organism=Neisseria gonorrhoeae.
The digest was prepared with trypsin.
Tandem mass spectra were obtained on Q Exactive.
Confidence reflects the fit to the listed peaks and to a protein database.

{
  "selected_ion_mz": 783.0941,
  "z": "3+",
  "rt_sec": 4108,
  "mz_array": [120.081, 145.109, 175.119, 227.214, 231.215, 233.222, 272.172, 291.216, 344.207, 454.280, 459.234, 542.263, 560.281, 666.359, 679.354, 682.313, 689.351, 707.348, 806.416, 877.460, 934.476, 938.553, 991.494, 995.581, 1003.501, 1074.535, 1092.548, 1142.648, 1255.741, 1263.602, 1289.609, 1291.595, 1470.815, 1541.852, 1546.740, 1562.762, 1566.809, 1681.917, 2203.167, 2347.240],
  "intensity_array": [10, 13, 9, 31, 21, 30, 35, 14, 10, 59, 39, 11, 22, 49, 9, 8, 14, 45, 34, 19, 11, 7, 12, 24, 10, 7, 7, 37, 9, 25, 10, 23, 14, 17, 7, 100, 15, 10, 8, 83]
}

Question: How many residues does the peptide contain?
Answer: 19 residues in total.

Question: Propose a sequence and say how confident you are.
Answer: [iTRAQ4plex]-AGADTFVAGSAIFGK[iTRAQ4plex]PDYK[iTRAQ4plex] - 0.99

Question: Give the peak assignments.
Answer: immonium F (120.081) | tag ion (145.109) | y(1) (291.216) | b(3) (344.207) | y(2) (454.280) | b(4) (459.234) | b(5)-H2O (542.263) | b(5) (560.281) | y(4) (666.359) | a(6) (679.354) | b(6) (707.348) | b(7) (806.416) | b(8) (877.460) | b(9) (934.476) | y(5) (938.553) | y(6) (995.581) | b(10)-H2O (1003.501) | b(11)-H2O (1074.535) | b(11) (1092.548) | y(7) (1142.648) | y(8) (1255.741) | y(11) (1470.815) | y(12) (1541.852) | b(15) (1681.917)

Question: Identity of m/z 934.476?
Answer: m/z 934.476 is identified as b(9), representing the first 9 residues (AGADTFVAG), charge 1+.

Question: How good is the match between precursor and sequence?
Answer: Error in ppm: +0.8 (calculated m/z 783.0934).